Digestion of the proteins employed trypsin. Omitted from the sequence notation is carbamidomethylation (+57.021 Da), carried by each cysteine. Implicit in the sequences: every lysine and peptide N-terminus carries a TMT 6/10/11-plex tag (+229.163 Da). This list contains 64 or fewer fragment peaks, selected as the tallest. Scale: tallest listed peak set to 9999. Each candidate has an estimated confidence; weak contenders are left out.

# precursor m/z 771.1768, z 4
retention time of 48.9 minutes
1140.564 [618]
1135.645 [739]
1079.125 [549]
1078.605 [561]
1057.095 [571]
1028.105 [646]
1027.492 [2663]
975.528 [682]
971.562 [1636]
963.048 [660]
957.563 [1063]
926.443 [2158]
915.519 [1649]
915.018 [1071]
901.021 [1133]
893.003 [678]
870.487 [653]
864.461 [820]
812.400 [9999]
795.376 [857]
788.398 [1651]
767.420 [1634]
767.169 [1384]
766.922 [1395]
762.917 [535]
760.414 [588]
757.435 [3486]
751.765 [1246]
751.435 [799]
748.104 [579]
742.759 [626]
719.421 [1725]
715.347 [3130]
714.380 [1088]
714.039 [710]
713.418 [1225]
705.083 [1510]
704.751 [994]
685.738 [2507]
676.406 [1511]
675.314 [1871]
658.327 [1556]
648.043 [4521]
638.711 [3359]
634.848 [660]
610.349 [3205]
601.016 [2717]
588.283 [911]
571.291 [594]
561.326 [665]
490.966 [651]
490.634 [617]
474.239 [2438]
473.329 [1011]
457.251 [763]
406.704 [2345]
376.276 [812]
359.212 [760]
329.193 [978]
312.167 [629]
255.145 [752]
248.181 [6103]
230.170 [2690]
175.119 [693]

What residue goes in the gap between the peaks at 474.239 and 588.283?
A residue mass of 114.043, that of asparagine (N), matches the observed gap of 114.044.

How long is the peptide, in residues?
24 residues.

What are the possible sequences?
* EDNSLPVRKPSFLITNPGSNQGPR, 99%

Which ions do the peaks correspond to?
y1 (175.119), y3 (329.193), y4 (457.251), y5 (571.291), y6 (658.327), y7 (715.347), y8 (812.400), y8^2+ (406.704), y9 (926.443), y10 (1027.492), y11 (1140.564), b1 (359.212), b2 (474.239), b3 (588.283), b4 (675.314), b5 (788.398), b11^3+ (561.326), b12^2+ (915.018), b12^3+ (610.349), b13^2+ (971.562), b13^3+ (648.043), b14^2+ (1028.105), b14^3+ (685.738), b15^3+ (719.421), b16^2+ (1135.645), b16^3+ (757.435), y2-NH3 (255.145), y3-NH3 (312.167), y8-NH3 (795.376), b13-NH3^2+ (963.048), precursor-NH3^4+ (766.922), intact tag (230.170), precursor-NH3^4+ isotope (767.169), precursor-NH3^4+ 2nd isotope (767.420), b12^2+ isotope (915.519)

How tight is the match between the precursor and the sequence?
We calculate m/z 771.1766, so the error is +0.3 ppm.

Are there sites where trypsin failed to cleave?
The number of missed sites is 1: after R8.

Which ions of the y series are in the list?
y1, y3, y4, y5, y6, y7, y8, y9, y10 and y11.